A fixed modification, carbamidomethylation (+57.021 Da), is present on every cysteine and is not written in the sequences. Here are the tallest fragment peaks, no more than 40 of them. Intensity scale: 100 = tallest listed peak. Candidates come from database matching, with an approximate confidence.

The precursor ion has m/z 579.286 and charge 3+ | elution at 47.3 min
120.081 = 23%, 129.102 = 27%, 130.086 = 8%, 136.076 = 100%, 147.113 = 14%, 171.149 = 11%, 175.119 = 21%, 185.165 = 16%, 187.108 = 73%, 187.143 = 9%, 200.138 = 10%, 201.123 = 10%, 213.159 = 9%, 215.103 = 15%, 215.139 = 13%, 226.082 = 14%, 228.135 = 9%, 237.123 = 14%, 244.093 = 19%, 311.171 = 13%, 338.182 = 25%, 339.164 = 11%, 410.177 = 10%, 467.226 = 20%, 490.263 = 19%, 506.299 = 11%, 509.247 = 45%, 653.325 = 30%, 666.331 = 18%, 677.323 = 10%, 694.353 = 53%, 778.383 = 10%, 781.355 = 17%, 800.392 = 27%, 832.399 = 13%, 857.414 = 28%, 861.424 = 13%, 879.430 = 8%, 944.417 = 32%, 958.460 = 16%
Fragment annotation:
mz,ion
136.076,Imm-Y
175.119,y1+
200.138,internal-NL-CO
228.135,internal-NL
311.171,internal-NVP
338.182,y2+
339.164,y5-NH3++
410.177,b4+
467.226,y3+
509.247,b5+
677.323,y5-NH3+
694.353,y5+
778.383,b8+
857.414,y6+
861.424,b9-H2O+
879.430,b9+
958.460,y7+
Leading candidate: TGHNVPTATYNLEYR (0.99)
Theoretical neutral mass: 1734.8325 Da
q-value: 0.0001
Source protein: Acid sphingomyelinase (GL50803_008360, A8BRU8)
Location: 339-353
Protein's organism: Giardia intestinalis

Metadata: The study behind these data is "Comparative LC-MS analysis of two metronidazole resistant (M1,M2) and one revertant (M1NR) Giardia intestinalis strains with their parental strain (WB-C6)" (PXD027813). The sample derives from Giardia lamblia ATCC 50803. Recorded for this sample: material: trophozoite cells; medium: TYI-S-33; strain: WB-C6; genotype: parental, metronidazole sensitive. The enzyme used for digestion was trypsin. Which instrument and fragmentation? Q Exactive Plus and HCD.